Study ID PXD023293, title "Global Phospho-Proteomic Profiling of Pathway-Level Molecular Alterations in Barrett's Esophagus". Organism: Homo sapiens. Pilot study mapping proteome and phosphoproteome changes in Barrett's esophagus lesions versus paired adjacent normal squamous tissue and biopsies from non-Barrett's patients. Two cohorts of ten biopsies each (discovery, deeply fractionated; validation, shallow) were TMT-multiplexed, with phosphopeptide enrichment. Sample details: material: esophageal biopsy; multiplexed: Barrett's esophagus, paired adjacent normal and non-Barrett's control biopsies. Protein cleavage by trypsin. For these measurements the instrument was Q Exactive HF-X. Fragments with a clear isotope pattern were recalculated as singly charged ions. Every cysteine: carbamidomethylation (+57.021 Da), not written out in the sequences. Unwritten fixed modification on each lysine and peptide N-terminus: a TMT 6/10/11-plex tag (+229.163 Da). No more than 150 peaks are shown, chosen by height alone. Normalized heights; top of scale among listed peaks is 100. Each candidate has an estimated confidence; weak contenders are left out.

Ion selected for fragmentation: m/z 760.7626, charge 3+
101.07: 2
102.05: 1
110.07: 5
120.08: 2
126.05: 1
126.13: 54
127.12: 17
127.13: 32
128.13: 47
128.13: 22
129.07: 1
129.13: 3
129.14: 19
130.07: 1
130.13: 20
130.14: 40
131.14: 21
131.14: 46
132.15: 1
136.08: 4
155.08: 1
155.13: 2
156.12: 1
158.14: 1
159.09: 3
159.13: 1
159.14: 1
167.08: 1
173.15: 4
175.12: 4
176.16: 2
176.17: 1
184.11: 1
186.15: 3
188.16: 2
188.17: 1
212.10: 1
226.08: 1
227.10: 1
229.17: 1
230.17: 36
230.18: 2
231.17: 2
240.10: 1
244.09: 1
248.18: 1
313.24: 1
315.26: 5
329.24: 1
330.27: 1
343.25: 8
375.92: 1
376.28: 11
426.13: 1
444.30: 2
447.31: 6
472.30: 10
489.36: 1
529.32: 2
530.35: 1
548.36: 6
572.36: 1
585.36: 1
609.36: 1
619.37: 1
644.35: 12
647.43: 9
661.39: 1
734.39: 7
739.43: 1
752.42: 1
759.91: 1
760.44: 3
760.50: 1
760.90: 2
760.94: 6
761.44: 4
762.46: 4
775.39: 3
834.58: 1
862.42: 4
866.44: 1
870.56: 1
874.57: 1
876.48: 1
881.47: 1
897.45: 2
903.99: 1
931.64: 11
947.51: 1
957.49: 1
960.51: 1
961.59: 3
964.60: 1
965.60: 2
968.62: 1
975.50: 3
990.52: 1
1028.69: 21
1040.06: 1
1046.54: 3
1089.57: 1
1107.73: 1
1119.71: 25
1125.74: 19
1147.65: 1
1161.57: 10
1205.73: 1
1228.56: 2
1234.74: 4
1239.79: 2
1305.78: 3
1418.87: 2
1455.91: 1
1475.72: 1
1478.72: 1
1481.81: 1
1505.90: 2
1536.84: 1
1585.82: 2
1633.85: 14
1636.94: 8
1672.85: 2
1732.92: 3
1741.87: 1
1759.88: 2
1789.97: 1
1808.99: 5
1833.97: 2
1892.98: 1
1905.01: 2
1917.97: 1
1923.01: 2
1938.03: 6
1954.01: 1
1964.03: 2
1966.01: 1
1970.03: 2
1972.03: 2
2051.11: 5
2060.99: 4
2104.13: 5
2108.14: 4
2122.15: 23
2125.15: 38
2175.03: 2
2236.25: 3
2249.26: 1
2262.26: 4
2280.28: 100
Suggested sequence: LEGDMSLADKDVTAK
Assignment confidence: confident
Next best: n/a
PTMs: only the fixed ones
Elemental formula: C90[13C]12H173N20[15N]3O32S
Monoisotopic mass: 2279.2651 Da
Error: +0.4 ppm
Explained intensity: 70%
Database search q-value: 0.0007
Order taken from the database: none
Fragment matches:
y1+ +K	376.28
y2+ +A	447.31
y3+ +T	548.36
y4+ +V	647.43
y5+ +D	762.46
y6+ +K	1119.71
y7+ +D	1234.74
y8+ +A	1305.78
y9+ +L	1418.87
y10+ +S	1505.90
y11+ +M	1636.94
y12++ +D	876.48
y13+ +G	1808.99
y14+ +E	1938.03
b1+ +L	343.25
b2+ +E	472.30
b3+ +G	529.32
b4+ +D	644.35
b5+ +M	775.39
b6+ +S	862.42
b7+ +L	975.50
b8+ +A	1046.54
b9+ +D	1161.57
b11+ +KD	1633.85
b12+ +V	1732.92
b13+ +T	1833.97
b14+ +A	1905.01
y3-H2O+	530.35
y7-NH3++	609.36
y14-H2O++	960.51
b7-H2O+	957.49
a1+	315.26
a2+	444.30
a7+	947.51
p+	2280.28
int(KDV)	572.36
imm(E)	102.05
cleaved tag	230.17
tag reporter	126.13
tag reporter	127.12
tag reporter	127.13
tag reporter	128.13
tag reporter	128.13
tag reporter	129.13
tag reporter	129.14
tag reporter	130.13
tag reporter	130.14
tag reporter	131.14
tag reporter	131.14
tag reporter 13C	132.15
cleaved tag 13C	231.17